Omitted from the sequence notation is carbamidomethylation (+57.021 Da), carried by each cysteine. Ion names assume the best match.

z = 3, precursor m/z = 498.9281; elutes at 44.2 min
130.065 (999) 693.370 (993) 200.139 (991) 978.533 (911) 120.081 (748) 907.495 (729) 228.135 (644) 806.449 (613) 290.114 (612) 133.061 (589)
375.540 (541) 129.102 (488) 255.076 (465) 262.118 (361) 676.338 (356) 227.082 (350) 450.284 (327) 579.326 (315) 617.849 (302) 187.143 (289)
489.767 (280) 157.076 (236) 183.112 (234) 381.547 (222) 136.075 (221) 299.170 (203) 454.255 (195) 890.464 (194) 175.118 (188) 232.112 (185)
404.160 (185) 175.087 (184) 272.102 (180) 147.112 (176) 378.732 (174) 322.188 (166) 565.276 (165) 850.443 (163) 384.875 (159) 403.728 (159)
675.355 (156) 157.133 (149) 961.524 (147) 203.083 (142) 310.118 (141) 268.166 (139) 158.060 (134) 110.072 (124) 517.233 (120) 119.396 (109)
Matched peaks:
ion	m/z
immonium F	120.081
y1-H2O	129.102
y1	147.112
internal-NL-CO	200.139
internal-NL	228.135
a2	262.118
b2-H2O	272.102
b2	290.114
internal-NLA	299.170
y6++	403.728
b3	404.160
y3	450.284
y7++	454.255
y8++	489.767
b4	517.233
y4	579.326
y5-H2O	675.355
y5-NH3	676.338
y5	693.370
y6	806.449
y7-NH3	890.464
y7	907.495
y8-NH3	961.524
y8	978.533
Ranking:
1) SW[Oxidation]NLATLNEFRK - 75%
Neutral mass: 1493.762 Da

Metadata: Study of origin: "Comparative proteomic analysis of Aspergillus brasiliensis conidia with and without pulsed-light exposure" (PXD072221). Species of origin: Aspergillus brasiliensis CBS 101740. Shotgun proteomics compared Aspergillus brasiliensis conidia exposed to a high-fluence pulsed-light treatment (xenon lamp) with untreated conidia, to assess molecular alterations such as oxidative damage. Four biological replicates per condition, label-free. Experimental condition: strain: CBS 101740; material: conidia; treatment: untreated control; dose: 0 J/cm2. Peptides were produced with trypsin as the protease. Acquisition was done on Q Exactive HF.